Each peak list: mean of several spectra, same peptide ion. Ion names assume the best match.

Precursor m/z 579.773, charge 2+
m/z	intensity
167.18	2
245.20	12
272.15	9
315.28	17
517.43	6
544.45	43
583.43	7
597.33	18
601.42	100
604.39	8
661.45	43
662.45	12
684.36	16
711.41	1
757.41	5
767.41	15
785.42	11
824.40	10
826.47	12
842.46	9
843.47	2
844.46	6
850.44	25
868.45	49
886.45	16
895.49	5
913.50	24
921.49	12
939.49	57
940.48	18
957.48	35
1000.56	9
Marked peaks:
315.28  y3+ +APK
517.43  y5+ +TT
604.39  y6+ +S
661.45  y7+ +G
913.50  y9+ +DH
1000.56  y10+ +S
544.45  y11++ +S
844.46  b9+
895.49  y9-H2O+
826.47  b9-H2O+
662.45  y7+ 13C
Top candidate: ASSDHGSTTAPK [99%]
Calculated mass: 1157.5313 Da; Explained intensity: 30%; Bonds covered: 7 of 11

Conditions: The sample analysed here came from Zea mays. Spectra were acquired by HCD fragmentation. Fragment m/z values are accurate only to about 0.5.